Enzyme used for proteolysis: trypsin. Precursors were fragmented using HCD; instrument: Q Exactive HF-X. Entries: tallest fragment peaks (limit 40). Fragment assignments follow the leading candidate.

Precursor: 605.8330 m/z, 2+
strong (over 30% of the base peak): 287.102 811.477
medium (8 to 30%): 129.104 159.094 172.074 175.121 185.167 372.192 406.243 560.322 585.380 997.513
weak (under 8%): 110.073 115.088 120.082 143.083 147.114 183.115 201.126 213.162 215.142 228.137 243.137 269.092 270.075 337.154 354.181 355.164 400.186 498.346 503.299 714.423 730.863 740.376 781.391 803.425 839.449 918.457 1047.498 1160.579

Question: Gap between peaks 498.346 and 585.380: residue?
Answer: The gap amounts to 87.034; the matching residue is serine (S) at residue mass 87.032.

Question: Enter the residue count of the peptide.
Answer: Residue count: 11.

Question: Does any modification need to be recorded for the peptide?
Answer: The answer is no.

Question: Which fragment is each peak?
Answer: 175.121 y1 +R; 498.346 y4 +PIL; 585.380 y5 +S; 714.423 y6 +E; 811.477 y7 +P; 406.243 y7 2+; 172.074 b2 +GN; 287.102 b3 +D; 400.186 b4 +I; 269.092 b3-H2O; 270.075 b3-NH3; 372.192 a4

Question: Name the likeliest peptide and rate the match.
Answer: GNDIPESPILR
How sure: near certain
Other possibilities: none close

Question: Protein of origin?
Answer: Endopeptidase (KIJ07_01310, A0ABS7V128, Leuconostoc gelidum), residues 53 to 63.